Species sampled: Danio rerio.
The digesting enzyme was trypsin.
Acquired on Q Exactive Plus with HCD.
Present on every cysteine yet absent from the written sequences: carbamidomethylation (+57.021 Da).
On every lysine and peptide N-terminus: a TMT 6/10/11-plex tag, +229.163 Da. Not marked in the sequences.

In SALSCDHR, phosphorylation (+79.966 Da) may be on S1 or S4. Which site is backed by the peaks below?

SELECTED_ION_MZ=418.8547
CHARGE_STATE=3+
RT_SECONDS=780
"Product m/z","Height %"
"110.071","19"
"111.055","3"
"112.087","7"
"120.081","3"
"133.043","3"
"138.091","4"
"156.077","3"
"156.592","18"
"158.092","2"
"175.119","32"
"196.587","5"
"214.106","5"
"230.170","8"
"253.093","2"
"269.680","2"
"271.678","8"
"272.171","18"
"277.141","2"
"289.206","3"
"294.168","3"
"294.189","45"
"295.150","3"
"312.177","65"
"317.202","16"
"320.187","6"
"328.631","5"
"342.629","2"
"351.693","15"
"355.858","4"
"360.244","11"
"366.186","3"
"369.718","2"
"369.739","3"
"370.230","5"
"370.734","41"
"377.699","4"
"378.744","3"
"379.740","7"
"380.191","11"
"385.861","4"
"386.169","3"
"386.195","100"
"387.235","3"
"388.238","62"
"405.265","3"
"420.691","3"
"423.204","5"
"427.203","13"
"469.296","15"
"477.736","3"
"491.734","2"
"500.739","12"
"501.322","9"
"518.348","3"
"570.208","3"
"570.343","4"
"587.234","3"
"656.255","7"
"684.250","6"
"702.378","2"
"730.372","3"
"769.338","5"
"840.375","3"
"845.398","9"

Ion(s) b1 at 317.202, b2 at 388.238 and b3 at 501.322: match for S4, no match for S1. The modified residue is S4: SALS(ph)CDHR.

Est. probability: 0.99
Identified fragments:
386.195: p-98^3+
312.177: y2
388.238: b2
175.119: y1
110.071: imm H
156.592: y2^2+
317.202: b1
427.203: y3
360.244: a2
845.398: b6-98
501.322: b3
230.170: tag ion
656.255: y5-98
112.087: imm R-17
328.631: y5-98^2+
214.106: y3^2+
370.230: b2-18
769.338: y6-98
570.343: b4-98
294.168: y2-18
295.150: y2-17
289.206: a1
420.691: y7-98^2+
730.372: b5-98
570.208: y4-17
133.043: imm C(cam)
840.375: y7-98
587.234: y4
491.734: b7-98^2+
158.092: y1-17
253.093: internal DH